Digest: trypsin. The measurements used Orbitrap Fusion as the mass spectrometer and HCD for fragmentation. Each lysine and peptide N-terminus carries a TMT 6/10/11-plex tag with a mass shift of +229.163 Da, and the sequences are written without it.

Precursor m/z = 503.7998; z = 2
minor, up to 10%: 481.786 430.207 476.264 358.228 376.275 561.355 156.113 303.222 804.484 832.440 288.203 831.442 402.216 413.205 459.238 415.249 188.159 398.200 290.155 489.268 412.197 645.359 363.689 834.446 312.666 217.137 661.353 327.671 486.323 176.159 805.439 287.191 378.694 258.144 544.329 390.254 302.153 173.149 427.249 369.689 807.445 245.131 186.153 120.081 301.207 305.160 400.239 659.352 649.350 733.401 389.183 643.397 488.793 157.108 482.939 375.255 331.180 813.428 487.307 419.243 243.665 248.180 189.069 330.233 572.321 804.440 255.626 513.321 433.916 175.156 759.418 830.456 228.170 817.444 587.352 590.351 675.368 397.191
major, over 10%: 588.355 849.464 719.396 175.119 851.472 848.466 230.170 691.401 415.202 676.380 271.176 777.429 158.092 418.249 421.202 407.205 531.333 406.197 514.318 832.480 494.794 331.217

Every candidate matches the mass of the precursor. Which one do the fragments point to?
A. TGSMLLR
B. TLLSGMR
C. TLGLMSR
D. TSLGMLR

The answer is TSLGMLR, option D.

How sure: confident, 99%
Fragment ions: {"588.36": "b4", "719.40": "b5", "175.12": "y1", "230.17": "intact tag", "691.40": "a5", "676.38": "y6", "271.18": "y2-17", "158.09": "y1-17", "418.25": "b2", "531.33": "b3", "832.48": "b6", "494.79": "prec-18^2+", "331.22": "b1", "476.26": "y4", "303.22": "a1", "804.48": "a6", "288.20": "y2", "402.22": "y3-17", "459.24": "y4-17", "217.14": "internal ML-28", "258.14": "internal SLG", "390.25": "a2", "302.15": "internal LGM", "245.13": "internal ML", "400.24": "b2-18", "659.35": "y6-17", "389.18": "internal SLGM", "157.11": "y1-18", "419.24": "y3", "189.07": "internal GM", "572.32": "y5-17", "513.32": "b3-18"}